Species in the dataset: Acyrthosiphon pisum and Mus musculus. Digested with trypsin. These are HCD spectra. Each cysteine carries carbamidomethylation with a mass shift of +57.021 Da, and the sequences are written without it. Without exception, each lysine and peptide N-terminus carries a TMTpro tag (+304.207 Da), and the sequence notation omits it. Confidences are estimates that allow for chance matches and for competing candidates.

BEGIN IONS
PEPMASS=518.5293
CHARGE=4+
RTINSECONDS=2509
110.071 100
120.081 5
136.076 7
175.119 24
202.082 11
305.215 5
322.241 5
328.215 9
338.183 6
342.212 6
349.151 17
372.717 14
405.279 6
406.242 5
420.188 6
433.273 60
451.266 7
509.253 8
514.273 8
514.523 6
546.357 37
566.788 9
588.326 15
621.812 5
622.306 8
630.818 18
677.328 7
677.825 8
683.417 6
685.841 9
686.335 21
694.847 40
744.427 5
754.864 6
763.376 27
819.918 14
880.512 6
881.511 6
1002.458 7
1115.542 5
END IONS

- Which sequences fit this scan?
  QIHQQLCDRHLYR - 0.99

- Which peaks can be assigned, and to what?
  175.119	y1
338.183	y2
451.266	y3
588.326	y4
744.427	y5
372.717	y5^2
566.788	y8^2
630.818	y9^2
694.847	y10^2
763.376	y11^2
509.253	y11^3
819.918	y12^2
433.273	b1
546.357	b2
683.417	b3
342.212	b3^2
406.242	b4^2
1002.458	y7-17
1115.542	y8-17
621.812	y9-18^2
622.306	y9-17^2
685.841	y10-18^2
686.335	y10-17^2
754.864	y11-17^2
405.279	a1
514.273	precursor-17^4
110.071	imm H
136.076	imm Y
305.215	intact tag
514.523	precursor-17^4 13C

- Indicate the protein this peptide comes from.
  Tubulin-specific chaperone D (Tbcd, Q8BYA0, Mus musculus), residues 659 to 671.

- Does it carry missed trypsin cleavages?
  Yes, 1; the enzyme did not cut after R9.